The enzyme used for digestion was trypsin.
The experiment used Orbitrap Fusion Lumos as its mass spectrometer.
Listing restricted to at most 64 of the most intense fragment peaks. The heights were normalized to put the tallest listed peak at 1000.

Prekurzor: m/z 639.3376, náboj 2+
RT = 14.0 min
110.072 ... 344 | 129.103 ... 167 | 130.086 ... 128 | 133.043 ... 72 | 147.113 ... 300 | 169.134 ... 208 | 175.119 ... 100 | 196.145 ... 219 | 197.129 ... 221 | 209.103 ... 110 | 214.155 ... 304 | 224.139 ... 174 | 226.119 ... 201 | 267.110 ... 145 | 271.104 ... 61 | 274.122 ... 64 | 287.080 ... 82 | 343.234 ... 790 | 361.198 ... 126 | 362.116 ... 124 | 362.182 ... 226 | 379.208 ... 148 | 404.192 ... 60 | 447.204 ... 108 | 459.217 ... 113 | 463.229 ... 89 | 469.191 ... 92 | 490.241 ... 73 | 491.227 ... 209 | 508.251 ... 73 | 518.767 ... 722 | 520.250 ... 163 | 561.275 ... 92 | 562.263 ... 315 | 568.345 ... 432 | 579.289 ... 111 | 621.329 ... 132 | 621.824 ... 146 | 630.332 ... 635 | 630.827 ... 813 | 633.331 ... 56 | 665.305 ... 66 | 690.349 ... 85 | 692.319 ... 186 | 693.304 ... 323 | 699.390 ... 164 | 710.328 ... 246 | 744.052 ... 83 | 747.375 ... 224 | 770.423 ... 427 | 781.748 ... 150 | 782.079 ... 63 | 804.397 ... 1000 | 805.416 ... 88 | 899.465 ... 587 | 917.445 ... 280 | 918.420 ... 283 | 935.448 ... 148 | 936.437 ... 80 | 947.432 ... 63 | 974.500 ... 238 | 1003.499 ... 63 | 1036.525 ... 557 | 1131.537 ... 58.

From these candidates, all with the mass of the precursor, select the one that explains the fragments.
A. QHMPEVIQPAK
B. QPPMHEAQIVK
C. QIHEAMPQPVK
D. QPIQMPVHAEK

QIHEAMPQPVK, listed as C.

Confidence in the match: 99%
Fragment assignments: 110.072 (immonium H), 129.103 (y1-H2O), 130.086 (y1-NH3), 147.113 (y1), 169.134 (internal PV-CO), 197.129 (internal PV), 214.155 (a2), 224.139 (b2-H2O), 226.119 (internal PQ), 267.110 (internal HE), 343.234 (y3), 361.198 (b3-H2O), 362.182 (b3-NH3), 379.208 (b3), 404.192 (b7++), 459.217 (b8-H2O++), 490.241 (b4-H2O), 491.227 (b4-NH3), 508.251 (b4), 518.767 (y9++), 561.275 (b5-H2O), 562.263 (b5-NH3), 568.345 (y5), 579.289 (b5), 630.332 (p-H2O++), 630.827 (p-NH3++), 692.319 (b6-H2O), 693.304 (b6-NH3), 699.390 (y6), 710.328 (b6), 770.423 (y7), 899.465 (y8), 918.420 (b8-NH3), 935.448 (b8), 1036.525 (y9)
Looks chimeric with: GSC(+57.02)GIGGGIGGGSSR/2 at m/z 639.79, with 175.119 (y1), 362.116 (b4), 463.229 (y5), 520.250 (y6), 633.331 (y7), 690.349 (y8), 747.375 (y9), 804.397 (y10), 974.500 (y12)